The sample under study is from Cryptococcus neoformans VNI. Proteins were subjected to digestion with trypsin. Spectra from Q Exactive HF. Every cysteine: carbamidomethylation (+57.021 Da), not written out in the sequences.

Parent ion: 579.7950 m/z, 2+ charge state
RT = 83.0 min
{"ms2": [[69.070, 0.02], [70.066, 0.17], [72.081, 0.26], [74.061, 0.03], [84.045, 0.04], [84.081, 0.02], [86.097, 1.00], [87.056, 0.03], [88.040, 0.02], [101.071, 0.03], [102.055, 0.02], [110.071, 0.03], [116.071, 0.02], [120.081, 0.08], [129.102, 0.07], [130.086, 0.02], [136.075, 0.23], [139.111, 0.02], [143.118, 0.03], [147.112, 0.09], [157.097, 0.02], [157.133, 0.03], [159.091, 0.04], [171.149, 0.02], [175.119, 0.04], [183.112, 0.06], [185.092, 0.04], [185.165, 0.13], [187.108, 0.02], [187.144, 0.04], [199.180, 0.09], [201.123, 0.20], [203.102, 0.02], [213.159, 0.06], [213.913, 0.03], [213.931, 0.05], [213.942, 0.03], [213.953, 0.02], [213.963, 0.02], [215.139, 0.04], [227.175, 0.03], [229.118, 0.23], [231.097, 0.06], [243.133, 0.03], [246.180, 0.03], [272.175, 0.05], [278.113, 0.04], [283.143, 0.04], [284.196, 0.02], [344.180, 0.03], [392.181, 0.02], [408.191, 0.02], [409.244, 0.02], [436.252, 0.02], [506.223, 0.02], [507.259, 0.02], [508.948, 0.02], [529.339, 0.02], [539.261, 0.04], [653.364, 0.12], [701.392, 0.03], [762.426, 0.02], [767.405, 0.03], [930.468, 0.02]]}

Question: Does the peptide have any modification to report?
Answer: No.

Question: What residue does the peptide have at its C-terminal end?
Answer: Lysine, i.e. K.

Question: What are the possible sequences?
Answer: IDYNPFYVK
How sure: 99%

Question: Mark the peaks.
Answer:
ion	m/z
immonium P	70.066
immonium V	72.081
immonium K-NH3	84.081
immonium L/I	86.097
immonium N	87.056
immonium D	88.040
immonium F	120.081
y1-H2O	129.102
y1-NH3	130.086
immonium Y	136.075
y1	147.112
a2	201.123
b2	229.118
y2	246.180
internal YN	278.113
b3	392.181
internal PFY	408.191
y3	409.244
b4	506.223
internal PFYV	507.259
y5	653.364
y6	767.405
y7	930.468

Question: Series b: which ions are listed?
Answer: b2, b3 and b4.

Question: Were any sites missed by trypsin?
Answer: None were missed.

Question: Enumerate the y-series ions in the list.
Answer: y1, y2, y3, y5, y6 and y7.

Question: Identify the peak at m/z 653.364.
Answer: m/z: 653.364 | Ion: y5 | Description: the last 5 residues (PFYVK), charge 1+